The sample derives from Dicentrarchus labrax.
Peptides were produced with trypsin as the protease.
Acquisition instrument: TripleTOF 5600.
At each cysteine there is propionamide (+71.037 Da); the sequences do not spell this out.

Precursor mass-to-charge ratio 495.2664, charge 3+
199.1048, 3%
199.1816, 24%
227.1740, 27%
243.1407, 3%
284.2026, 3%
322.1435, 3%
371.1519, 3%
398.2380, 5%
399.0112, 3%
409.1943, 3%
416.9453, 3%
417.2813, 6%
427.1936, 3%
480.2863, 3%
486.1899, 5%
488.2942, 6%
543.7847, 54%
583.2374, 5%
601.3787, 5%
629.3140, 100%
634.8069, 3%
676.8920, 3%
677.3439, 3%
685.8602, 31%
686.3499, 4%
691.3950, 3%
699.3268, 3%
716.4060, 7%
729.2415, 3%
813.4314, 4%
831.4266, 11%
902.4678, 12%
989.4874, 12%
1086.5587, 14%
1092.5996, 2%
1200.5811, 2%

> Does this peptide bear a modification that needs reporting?
Modifications to report: none.

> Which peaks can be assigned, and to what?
{"488.2942": "y4", "601.3787": "y5", "716.4060": "y6", "831.4266": "y7", "902.4678": "y8", "989.4874": "y9", "1086.5587": "y10", "543.7847": "y10(2+)", "1200.5811": "y11", "629.3140": "y12(2+)", "685.8602": "y13(2+)", "227.1740": "b2", "398.2380": "b4", "813.4314": "y7-18", "677.3439": "y13-17(2+)", "199.1816": "a2"}

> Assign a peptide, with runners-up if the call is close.
ILGNPSADDLANKR 0.99

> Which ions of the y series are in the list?
y4, y5, y6, y7, y8, y9, y10, y11, y12 and y13.

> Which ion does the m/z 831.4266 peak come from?
m/z 831.4266: y7, the last 7 residues (DDLANKR), charge 1+.

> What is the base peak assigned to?
m/z 629.3140: y12(2+), the last 12 residues (GNPSADDLANKR), charge 2+.

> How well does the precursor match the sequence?
We calculate m/z 495.2670, so the error is -1.1 ppm.